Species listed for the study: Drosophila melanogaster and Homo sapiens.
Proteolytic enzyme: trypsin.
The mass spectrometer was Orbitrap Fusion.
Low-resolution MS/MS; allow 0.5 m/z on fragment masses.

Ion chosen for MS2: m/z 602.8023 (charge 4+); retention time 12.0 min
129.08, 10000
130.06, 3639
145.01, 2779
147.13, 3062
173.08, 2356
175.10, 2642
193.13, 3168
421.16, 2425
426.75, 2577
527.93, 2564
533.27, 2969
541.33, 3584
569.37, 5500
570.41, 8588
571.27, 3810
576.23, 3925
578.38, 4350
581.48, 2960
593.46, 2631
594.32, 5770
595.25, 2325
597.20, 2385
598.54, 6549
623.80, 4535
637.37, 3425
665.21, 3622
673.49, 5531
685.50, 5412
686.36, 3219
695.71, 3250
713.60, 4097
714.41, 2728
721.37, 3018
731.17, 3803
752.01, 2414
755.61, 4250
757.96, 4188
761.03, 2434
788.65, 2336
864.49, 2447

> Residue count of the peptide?
Residue count: 22.

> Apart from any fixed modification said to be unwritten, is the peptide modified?
No, nothing to report.

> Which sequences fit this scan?
HMTEADQHLVHQEARPPGVGAK, 0.99

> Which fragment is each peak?
- y1, 147.13
- y9^2, 426.75
- y12^2, 623.80
- y13^2, 673.49
- y21^3, 757.96
- b5, 570.41
- b6, 685.50
- precursor-18^4, 598.54
- b5 iso1, 571.27

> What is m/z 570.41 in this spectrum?
m/z: 570.41 | Ion: b5 | Description: the first 5 residues (HMTEA), charge 1+

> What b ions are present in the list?
b5 and b6.

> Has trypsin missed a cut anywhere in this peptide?
No, none.

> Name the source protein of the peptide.
EG:80H7.11 protein (mei-38, Q9XZT3, Drosophila melanogaster), residues 176 to 197.